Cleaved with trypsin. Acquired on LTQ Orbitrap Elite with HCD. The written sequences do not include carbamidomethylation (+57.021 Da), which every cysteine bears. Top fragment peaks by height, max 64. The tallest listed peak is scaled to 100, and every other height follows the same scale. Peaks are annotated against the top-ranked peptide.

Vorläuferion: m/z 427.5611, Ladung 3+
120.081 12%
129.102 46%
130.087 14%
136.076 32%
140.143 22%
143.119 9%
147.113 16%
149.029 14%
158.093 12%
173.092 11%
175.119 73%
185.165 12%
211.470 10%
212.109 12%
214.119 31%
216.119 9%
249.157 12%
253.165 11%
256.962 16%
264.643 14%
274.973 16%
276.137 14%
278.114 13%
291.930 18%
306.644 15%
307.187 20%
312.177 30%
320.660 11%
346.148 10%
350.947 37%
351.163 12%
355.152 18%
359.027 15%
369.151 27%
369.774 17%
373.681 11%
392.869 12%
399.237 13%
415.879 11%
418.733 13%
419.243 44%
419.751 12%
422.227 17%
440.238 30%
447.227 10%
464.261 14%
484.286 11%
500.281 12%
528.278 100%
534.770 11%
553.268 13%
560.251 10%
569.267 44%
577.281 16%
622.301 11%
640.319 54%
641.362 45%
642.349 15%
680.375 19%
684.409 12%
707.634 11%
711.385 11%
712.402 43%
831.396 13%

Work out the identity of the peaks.
158.093 (y1-17); 175.119 (y1); 212.109 (y3-17(2+)); 276.137 (y4-18(2+)); 312.177 (y2); 320.660 (y5(2+)); 399.237 (b3); 422.227 (y3-18); 440.238 (y3); 528.278 (int(ERLE)); 622.301 (y5-18); 640.319 (y5); 641.362 (b5); 684.409 (a6); 712.402 (b6)

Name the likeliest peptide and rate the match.
IERLEAEQHR
ID confidence: very strong

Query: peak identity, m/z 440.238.
Assignment for m/z 440.238: y3, i.e. the last 3 residues (QHR), charge 1+.

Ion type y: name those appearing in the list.
y1, y2, y3 and y5.

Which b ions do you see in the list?
b3, b5 and b6.

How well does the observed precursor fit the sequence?
A theoretical m/z of 427.5617 puts the error at -1.4 ppm.